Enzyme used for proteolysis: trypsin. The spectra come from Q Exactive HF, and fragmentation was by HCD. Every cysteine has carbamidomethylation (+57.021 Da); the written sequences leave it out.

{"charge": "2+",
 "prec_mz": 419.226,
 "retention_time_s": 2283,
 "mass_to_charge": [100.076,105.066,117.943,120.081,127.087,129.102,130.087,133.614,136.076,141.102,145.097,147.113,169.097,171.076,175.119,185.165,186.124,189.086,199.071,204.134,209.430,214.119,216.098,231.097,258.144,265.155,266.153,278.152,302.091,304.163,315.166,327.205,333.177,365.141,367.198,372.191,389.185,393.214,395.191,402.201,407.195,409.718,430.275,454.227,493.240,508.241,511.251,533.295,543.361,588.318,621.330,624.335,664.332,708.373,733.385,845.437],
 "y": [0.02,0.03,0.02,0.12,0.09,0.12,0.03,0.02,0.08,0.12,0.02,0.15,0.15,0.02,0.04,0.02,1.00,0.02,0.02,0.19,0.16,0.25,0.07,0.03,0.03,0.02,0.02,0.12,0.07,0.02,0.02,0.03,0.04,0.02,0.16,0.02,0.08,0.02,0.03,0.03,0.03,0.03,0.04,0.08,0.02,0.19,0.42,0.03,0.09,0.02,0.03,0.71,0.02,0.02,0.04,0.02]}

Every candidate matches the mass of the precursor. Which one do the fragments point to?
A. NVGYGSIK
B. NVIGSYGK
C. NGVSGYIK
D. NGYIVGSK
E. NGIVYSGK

(B)
Matched b and y ions by option: 3 for A, 8 for B, 1 for C, 1 for D and 3 for E.

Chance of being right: 99%
Labelled peaks: {"129.10": "y1-H2O", "130.09": "y1-NH3", "136.08": "Imm-Y", "147.11": "y1", "186.12": "a2", "204.13": "y2", "214.12": "b2", "258.14": "internal-IGS", "327.21": "b3", "367.20": "y3", "454.23": "y4", "493.24": "y5-H2O", "511.25": "y5", "624.34": "y6"}